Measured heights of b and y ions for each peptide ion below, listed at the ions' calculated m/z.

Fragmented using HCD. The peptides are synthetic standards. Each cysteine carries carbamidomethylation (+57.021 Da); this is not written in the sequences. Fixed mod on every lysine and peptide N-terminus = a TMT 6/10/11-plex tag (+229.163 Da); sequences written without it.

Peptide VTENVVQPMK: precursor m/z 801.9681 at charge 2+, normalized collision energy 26
(1274.698,260) = y9+
(1227.661,70) = b9+
(1173.650,70) = y8+
(1044.607,130) = y7+
(999.567,639) = b7+
(930.564,80) = y6+
(871.509,410) = b6+
(831.496,320) = y5+
(772.440,430) = b5+
(732.428,280) = y4+
(673.372,210) = b4+
(604.369,999) = y3+
(559.329,180) = b3+
(507.316,30) = y2+
(430.286,110) = b2+
(376.276,250) = y1+
(329.239,350) = b1+

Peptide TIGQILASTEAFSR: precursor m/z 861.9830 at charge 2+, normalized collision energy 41
(1392.748,180) = y13+
(1314.747,20) = b11+
(1279.664,310) = y12+
(1243.710,50) = b10+
(1222.643,50) = y11+
(1114.667,20) = b9+
(1094.584,140) = y10+
(1013.619,60) = b8+
(981.500,240) = y9+
(926.587,190) = b7+
(868.416,210) = y8+
(855.550,320) = b6+
(797.379,140) = y7+
(742.466,739) = b5+
(710.347,80) = y6+
(629.382,999) = b4+
(609.299,90) = y5+
(501.323,340) = b3+
(480.257,509) = y4+
(444.302,300) = b2+
(409.219,90) = y3+
(331.218,999) = b1+
(262.151,120) = y2+
(175.119,539) = y1+

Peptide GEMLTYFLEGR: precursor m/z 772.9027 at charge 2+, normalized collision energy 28
(1370.686,170) = b10+
(1313.665,609) = b9+
(1129.571,230) = y9+
(1071.538,320) = b7+
(998.531,140) = y8+
(924.470,400) = b6+
(885.446,240) = y7+
(784.399,140) = y6+
(761.406,180) = b5+
(660.359,300) = b4+
(547.275,170) = b3+
(416.234,290) = b2+
(287.192,140) = b1+
(232.140,999) = y2+
(175.119,250) = y1+

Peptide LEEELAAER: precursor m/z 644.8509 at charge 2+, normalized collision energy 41
(985.540,90) = b7+
(946.448,190) = y8+
(914.503,300) = b6+
(843.466,450) = b5+
(817.405,200) = y7+
(730.382,999) = b4+
(688.362,170) = y6+
(601.339,340) = b3+
(559.320,270) = y5+
(472.297,250) = b2+
(446.236,100) = y4+
(375.199,80) = y3+
(343.254,210) = b1+
(304.162,60) = y2+
(175.119,869) = y1+

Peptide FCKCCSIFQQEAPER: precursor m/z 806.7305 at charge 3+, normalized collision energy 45
(1524.657,30) = y12+
(1364.626,40) = y11+
(1204.596,70) = y10+
(1004.480,170) = y8+
(857.411,60) = y7+
(845.419,60) = b9++
(781.390,90) = b8++
(729.353,80) = y6+
(707.856,160) = b7++
(651.314,450) = b6++
(607.798,240) = b5++
(601.294,50) = y5+
(537.269,120) = b2+
(527.783,80) = b4++
(472.251,549) = y4+
(447.767,90) = b3++
(401.214,320) = y3+
(377.239,180) = b1+
(304.162,30) = y2+
(175.119,999) = y1+

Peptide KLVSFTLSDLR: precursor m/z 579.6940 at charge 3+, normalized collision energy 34
(938.494,20) = y8+
(725.440,775) = b9++
(667.926,41) = b8++
(624.410,61) = b7++
(567.868,143) = b6++
(517.344,61) = b5++
(443.810,61) = b4++
(400.294,143) = b3++
(350.760,82) = b2++
(294.218,41) = b1++
(288.203,999) = y2+
(175.119,61) = y1+

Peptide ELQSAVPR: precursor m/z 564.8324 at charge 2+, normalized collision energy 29
(954.546,30) = b7+
(857.493,999) = b6+
(770.452,340) = y7+
(758.425,470) = b5+
(687.387,120) = b4+
(657.368,160) = y6+
(600.355,160) = b3+
(529.309,90) = y5+
(472.297,130) = b2+
(442.277,30) = y4+
(371.240,20) = y3+
(359.213,270) = b1+
(272.172,260) = y2+
(175.119,160) = y1+

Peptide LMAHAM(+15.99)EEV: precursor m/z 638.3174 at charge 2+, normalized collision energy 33
(753.428,280) = b5+
(731.303,30) = y6+
(682.391,450) = b4+
(594.244,30) = y5+
(579.778,999) = b8++
(545.332,320) = b3+
(523.207,90) = y4+
(515.257,689) = b7++
(474.295,80) = b2+
(450.735,709) = b6++
(377.218,539) = b5++
(376.171,30) = y3+
(343.254,40) = b1+
(341.699,559) = b4++
(247.129,30) = y2+
(118.086,30) = y1+